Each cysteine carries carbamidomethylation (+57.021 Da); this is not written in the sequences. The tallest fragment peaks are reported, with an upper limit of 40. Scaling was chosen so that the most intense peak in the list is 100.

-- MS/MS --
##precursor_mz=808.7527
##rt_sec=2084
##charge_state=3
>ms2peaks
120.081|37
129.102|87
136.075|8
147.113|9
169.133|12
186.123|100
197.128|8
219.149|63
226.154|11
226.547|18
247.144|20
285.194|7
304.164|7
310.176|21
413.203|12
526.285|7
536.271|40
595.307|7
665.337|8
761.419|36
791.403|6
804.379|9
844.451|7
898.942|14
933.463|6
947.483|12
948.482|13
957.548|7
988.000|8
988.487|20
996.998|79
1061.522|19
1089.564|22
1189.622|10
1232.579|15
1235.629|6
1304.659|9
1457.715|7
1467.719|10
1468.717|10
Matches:
  FVGKPVSEIYDKNGEPKPEYK - 0.99
Modifications: none | Backbone bonds with an ion: 15 of 20 | Source protein: ABC-type dipeptide transport system, periplasmic component (Ferpe_0761, H9UBI5) | Taxon: Fervidobacterium pennivorans
Ions assigned: 120.081 (imm F), 129.102 (y1-H2O), 136.075 (imm Y), 147.113 (y1), 169.133 (int. PV-CO), 186.123 (int. GK), 197.128 (int. PV), 219.149 (a2), 226.154 (int. KP), 247.144 (b2), 285.194 (int. VGK), 304.164 (b3), 310.176 (y2), 413.203 (int. PVSE), 526.285 (int. PVSEI), 536.271 (y4), 595.307 (y10++), 761.419 (y6), 844.451 (b8), 898.942 (y15++), 947.483 (y8), 948.482 (y16++), 957.548 (b9), 988.000 (y17-H2O++), 988.487 (y17-NH3++), 996.998 (y17++), 1061.522 (y9), 1089.564 (y19++), 1189.622 (y10), 1235.629 (b11), 1304.659 (y11), 1467.719 (y12), 1468.717 (y12 isotope)

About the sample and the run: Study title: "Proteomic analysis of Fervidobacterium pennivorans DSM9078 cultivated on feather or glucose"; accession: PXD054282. Taxon: Fervidobacterium pennivorans DSM 9078. Sample conditions: strain: DSM 9078; genome: CP003260. The proteins were cleaved with trypsin. The instrument used was Orbitrap Exploris 480.